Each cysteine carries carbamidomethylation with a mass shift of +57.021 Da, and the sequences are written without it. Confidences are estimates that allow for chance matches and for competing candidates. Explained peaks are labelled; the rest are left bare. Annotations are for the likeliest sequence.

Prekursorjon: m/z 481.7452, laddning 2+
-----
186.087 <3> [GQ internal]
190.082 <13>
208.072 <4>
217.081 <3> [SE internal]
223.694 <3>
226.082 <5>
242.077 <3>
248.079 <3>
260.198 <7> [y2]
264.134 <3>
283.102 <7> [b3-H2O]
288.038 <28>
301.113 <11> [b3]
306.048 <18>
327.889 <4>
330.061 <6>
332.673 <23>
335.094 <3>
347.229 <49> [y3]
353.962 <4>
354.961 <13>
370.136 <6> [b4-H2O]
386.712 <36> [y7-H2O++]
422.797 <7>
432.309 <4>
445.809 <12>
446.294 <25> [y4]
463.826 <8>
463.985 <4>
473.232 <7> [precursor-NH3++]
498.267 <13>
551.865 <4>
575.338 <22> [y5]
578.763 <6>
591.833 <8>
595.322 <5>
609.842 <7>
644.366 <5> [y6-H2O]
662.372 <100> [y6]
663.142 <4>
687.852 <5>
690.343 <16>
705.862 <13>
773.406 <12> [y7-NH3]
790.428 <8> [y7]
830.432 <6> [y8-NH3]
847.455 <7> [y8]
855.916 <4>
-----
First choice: N[+0.9840]GQSEVSLK (99%)
Modifications: deamidation on N1; Chemical formula: C39H67N11O17; Share of listed intensity explained: 55%; Source protein: Dedicator of cytokinesis protein 11 (DOCK11, Q5JSL3); Residues: 1446-1454; Species: Homo sapiens; Residues the ladder does not order: L8-K9

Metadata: Taxon: Homo sapiens. Experimental condition: run type: fraction series; material: cell lysate tryptic digest; method: 2D SCX-RP UHPLC-MS/MS, long gradients; fraction: SCX 5 mM salt step. The peptides come from proteins digested with trypsin. Fragmentation = HCD.